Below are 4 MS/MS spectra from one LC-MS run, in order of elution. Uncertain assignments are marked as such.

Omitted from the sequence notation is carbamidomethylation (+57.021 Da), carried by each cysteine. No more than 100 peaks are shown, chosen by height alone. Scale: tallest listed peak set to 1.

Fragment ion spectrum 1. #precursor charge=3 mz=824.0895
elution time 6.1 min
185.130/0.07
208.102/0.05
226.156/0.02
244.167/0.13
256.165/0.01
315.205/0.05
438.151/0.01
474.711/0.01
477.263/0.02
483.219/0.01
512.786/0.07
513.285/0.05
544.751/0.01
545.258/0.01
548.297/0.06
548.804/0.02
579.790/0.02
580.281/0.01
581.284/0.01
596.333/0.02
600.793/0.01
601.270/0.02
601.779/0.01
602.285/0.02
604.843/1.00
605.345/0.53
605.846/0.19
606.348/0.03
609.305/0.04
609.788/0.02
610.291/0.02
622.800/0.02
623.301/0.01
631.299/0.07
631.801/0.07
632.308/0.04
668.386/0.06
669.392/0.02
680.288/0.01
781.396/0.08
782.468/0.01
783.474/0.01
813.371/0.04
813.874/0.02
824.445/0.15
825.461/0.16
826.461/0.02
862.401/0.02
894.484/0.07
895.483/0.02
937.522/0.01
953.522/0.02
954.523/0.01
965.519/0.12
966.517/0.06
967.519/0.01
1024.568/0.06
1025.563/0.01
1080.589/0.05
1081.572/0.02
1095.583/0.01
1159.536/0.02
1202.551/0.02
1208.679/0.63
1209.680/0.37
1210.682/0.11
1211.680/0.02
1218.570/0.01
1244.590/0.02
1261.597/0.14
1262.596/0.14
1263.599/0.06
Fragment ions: -
Potential peptides: no confident match
Precursor neutral mass: 2469.247 Da

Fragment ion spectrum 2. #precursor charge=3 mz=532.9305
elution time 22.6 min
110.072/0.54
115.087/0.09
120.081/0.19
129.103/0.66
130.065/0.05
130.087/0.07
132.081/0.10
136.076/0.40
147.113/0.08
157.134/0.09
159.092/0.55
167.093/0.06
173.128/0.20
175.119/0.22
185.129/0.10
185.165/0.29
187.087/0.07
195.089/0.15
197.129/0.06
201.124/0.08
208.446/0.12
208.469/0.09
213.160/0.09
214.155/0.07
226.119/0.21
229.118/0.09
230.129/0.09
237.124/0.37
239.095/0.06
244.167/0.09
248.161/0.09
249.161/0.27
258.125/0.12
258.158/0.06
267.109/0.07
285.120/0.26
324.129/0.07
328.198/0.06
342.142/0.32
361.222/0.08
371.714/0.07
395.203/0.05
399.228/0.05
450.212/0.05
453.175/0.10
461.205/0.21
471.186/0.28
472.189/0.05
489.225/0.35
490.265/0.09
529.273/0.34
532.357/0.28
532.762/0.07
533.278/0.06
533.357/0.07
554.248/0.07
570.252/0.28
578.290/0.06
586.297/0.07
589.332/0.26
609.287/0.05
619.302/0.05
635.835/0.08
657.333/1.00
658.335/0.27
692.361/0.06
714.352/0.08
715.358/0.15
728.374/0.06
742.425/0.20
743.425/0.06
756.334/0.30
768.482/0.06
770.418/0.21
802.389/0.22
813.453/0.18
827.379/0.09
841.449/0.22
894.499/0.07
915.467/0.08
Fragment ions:
mz,ion
285.120,y2
342.142,y3
471.186,y4
570.252,y5
756.334,y6
201.124,b2
529.273,b5
657.333,b6
770.418,b7
841.449,b8
267.109,y2-H2O
324.129,y3-H2O
453.175,y4-H2O
173.128,a2
742.425,a7
157.134,internal IA-CO
167.093,internal GH-CO
185.129,internal IA
195.089,internal GH
229.118,internal VE
230.129,internal AW-CO
258.125,internal AW
110.072,imm. H
159.092,imm. W
472.189,y4 isotope
658.335,b6 isotope
743.425,a7 isotope
Potential peptides:
  SIRGDQIAWVEGHE (firm)
Elemental formula: C69H105N21O23 | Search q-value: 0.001 | Precursor neutral mass: 1595.770 Da | Order not fixed by the main ion series: S1-I2, R3-D5, H13-E14

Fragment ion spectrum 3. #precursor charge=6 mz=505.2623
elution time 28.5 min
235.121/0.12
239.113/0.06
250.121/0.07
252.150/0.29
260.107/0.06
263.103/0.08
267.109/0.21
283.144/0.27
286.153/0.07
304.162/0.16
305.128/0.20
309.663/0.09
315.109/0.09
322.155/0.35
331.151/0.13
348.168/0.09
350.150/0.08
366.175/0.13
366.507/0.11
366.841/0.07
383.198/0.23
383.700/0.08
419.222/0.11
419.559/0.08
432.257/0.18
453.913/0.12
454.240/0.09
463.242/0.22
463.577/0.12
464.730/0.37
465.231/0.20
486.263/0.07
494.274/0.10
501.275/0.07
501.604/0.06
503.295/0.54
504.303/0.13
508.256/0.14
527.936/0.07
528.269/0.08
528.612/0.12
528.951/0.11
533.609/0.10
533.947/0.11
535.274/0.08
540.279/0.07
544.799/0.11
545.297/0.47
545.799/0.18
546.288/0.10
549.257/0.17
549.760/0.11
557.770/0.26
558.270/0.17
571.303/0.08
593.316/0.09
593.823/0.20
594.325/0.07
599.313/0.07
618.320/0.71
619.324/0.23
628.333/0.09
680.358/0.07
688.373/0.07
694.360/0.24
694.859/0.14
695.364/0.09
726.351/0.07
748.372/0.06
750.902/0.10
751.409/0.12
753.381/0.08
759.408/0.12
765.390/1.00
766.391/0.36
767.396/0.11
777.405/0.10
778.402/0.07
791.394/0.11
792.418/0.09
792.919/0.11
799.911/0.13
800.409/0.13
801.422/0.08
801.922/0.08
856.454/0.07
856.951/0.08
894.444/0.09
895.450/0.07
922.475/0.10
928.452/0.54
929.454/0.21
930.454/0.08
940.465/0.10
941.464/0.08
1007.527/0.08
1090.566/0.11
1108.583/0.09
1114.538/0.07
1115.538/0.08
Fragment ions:
mz,ion
304.162,y2
432.257,y3
503.295,y4
252.150,y4(2+)
618.320,y5
309.663,y5(2+)
765.390,y6
383.198,y6(2+)
928.452,y7
464.730,y7(2+)
1114.538,y8
557.770,y8(2+)
799.911,b14(2+)
533.609,b14(3+)
856.454,b15(2+)
571.303,b15(3+)
286.153,y2-H2O
486.263,y4-NH3
748.372,y6-NH3
549.257,y8-NH3(2+)
331.151,b3-H2O
791.394,b14-NH3(2+)
235.121,internal PH
239.113,internal HE-CO
263.103,internal FD
267.109,internal HE
322.155,internal WY-CO
348.168,internal HEV-H2O
350.150,internal WY
366.175,internal HEV
494.274,internal HEVK
383.700,y6(2+) isotope
465.231,y7(2+) isotope
504.303,y4 isotope
533.947,b14(3+) isotope
549.760,y8-NH3(2+) isotope
558.270,y8(2+) isotope
619.324,y5 isotope
766.391,y6 isotope
767.396,y6 2nd isotope
800.409,b14(2+) isotope
856.951,b15(2+) isotope
929.454,y7 isotope
930.454,y7 2nd isotope
1115.538,y8 isotope
Potential peptides:
  NPHEVKPAYATRYAITVWYFDAKER at M+1 (good)
Elemental formula: C141H205N37O38 | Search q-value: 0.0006 | Precursor neutral mass: 3025.530 Da (M+1 peak) | Order not fixed by the main ion series: N1-A14, T16-V17, E24-R25

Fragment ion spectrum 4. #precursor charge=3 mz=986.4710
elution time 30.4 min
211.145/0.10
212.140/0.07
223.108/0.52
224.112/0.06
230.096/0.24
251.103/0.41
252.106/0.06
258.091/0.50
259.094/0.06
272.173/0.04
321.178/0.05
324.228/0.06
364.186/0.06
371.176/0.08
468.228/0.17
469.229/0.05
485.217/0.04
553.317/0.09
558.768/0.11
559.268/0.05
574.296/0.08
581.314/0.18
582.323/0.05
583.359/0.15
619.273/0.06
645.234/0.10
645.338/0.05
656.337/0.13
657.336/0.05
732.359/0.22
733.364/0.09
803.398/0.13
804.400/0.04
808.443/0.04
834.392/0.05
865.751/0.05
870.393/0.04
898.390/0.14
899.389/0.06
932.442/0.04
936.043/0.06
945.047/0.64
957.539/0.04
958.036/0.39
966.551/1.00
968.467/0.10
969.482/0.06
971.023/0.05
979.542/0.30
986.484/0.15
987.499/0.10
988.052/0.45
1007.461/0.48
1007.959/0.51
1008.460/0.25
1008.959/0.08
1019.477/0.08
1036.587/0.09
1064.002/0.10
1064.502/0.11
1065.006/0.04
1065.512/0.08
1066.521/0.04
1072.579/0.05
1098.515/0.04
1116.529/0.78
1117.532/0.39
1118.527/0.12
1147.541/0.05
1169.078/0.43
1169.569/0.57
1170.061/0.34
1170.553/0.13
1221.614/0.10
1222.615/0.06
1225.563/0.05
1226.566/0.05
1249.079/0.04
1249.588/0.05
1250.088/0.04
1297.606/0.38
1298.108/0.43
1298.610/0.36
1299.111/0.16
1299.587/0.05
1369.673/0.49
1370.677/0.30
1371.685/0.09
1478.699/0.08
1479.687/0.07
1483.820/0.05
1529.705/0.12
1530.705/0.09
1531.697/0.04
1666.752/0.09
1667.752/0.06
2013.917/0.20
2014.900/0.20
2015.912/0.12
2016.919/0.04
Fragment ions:
mz,ion
272.173,y2
574.296,y6
645.338,y7
732.359,y8
803.398,y9
932.442,y10
1019.477,y11
1116.529,y12
558.768,y12(2+)
1369.673,y15
1529.705,y16
1666.752,y17
2013.917,y20
1007.461,y20(2+)
1064.002,y21(2+)
1169.078,y23(2+)
1249.079,y24(2+)
1297.606,y25(2+)
251.103,b2
364.186,b3
1098.515,y12-H2O
834.392,b14-H2O(2+)
223.108,a2
211.145,internal LP
230.096,internal PC-CO
258.091,internal PC
324.228,internal PLL
371.176,internal LPC
468.228,internal LPCP
485.217,internal PSYH
581.314,internal PCPLL
224.112,a2 isotope
252.106,b2 isotope
259.094,internal PC isotope
469.229,internal LPCP isotope
559.268,y12(2+) isotope
733.364,y8 isotope
804.400,y9 isotope
1007.959,y20(2+) isotope
1008.460,y20(2+) 2nd isotope
1008.959,y20(2+) 3rd isotope
1064.502,y21(2+) isotope
1065.006,y21(2+) 2nd isotope
1065.512,y21(2+) 3rd isotope
1117.532,y12 isotope
1118.527,y12 2nd isotope
1169.569,y23(2+) isotope
1170.061,y23(2+) 2nd isotope
1170.553,y23(2+) 3rd isotope
1249.588,y24(2+) isotope
1250.088,y24(2+) 2nd isotope
1298.108,y25(2+) isotope
1298.610,y25(2+) 2nd isotope
1299.111,y25(2+) 3rd isotope
1370.677,y15 isotope
1371.685,y15 2nd isotope
1530.705,y16 isotope
1531.697,y16 2nd isotope
1667.752,y17 isotope
Potential peptides:
  SYLPCPLLPSYHCPGVPSEASAGSGTPR (firm)
Elemental formula: C129H197N35O41S2 | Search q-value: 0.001 | Precursor neutral mass: 2956.391 Da | Order not fixed by the main ion series: S1-Y2, P6-L7, P9-Y11, P14-V16, G23-T26, P27-R28

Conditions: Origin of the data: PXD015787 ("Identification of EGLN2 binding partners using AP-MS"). The sample derives from Homo sapiens. Sample conditions: material: cell lysate GST pull-down; extract: GST affinity purification, tryptic peptides. Protease: trypsin. Measured on Q Exactive (HCD).